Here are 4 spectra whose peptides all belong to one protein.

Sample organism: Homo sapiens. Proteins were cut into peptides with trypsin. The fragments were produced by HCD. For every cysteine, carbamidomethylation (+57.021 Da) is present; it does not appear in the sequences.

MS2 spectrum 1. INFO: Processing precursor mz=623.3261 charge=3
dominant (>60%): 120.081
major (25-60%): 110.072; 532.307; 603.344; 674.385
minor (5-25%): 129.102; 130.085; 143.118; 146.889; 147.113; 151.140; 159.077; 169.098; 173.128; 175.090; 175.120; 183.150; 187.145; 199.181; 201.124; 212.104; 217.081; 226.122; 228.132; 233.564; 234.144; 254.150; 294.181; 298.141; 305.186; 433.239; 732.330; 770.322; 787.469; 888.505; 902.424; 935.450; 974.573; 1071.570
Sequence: MAQYFEPLTLAAVGAASK, very high
Assigned peaks:
  120.081 imm(F)
  129.102 y1-H2O
  130.085 y1-NH3
  147.113 y1
  159.077 internal AS
  175.090 a2
  228.132 internal AVG
  234.144 y2
  305.186 y3
  433.239 y5
  532.307 y6
  603.344 y7
  674.385 y8
  770.322 b6
  787.469 y9
  888.505 y10

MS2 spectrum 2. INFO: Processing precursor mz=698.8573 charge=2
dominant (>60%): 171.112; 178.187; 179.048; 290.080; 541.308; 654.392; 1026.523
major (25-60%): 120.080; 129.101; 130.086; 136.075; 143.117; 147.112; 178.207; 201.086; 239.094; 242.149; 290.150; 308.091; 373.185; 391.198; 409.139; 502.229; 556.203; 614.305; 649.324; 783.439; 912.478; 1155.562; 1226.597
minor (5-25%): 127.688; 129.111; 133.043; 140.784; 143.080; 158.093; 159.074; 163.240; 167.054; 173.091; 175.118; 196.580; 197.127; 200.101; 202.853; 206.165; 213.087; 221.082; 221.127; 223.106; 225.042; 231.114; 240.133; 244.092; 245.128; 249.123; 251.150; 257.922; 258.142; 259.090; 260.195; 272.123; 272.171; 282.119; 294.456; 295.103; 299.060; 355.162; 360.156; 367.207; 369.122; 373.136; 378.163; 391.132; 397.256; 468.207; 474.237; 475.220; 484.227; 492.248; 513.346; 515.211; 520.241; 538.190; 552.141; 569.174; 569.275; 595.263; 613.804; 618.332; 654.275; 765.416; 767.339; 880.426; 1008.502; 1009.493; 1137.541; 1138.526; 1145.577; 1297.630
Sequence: VAAENEEIGSHIK, very high
Assigned peaks:
  129.101 y1-H2O
  130.086 y1-NH3
  143.117 a2
  147.112 y1
  171.112 b2
  240.133 internal IGS-H2O
  242.149 b3
  258.142 internal IGS
  260.195 y2
  272.123 internal AAE
  282.119 internal GSH
  373.136 internal ENE
  397.256 y3
  468.207 b5-NH3
  541.308 y5
  569.275 y10-H2O++
  613.804 y11++
  614.305 y11++ isotope
  649.324 y12++
  654.392 y6
  765.416 y7-H2O
  783.439 y7
  912.478 y8
  1008.502 y9-H2O
  1009.493 y9-NH3
  1026.523 y9
  1137.541 y10-H2O
  1138.526 y10-NH3
  1155.562 y10
  1226.597 y11
  1297.630 y12

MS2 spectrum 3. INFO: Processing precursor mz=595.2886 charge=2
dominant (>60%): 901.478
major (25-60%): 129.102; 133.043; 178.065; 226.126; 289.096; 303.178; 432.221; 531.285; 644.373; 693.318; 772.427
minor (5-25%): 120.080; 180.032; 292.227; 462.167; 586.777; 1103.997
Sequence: CQEQLVEAGR, very high
Assigned peaks:
  133.043 a1
  289.096 b2
  303.178 y3
  432.221 y4
  531.285 y5
  586.777 parent-NH3++
  644.373 y6
  772.427 y7
  901.478 y8

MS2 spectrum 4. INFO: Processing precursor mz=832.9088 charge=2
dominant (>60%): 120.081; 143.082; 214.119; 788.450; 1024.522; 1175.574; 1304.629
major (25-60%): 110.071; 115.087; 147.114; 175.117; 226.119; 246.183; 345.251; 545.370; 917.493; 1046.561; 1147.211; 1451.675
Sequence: AAAFEEQ[Deamidated]ENETVVVK, high
Assigned peaks:
  115.087 a2
  120.081 imm(F)
  143.082 b2
  147.114 y1
  214.119 b3
  246.183 y2
  345.251 y3
  545.370 y5
  788.450 y7
  917.493 y8
  1175.574 y10
  1304.629 y11
  1451.675 y12

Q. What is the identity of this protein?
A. Talin-1 (TLN1, Q9Y490).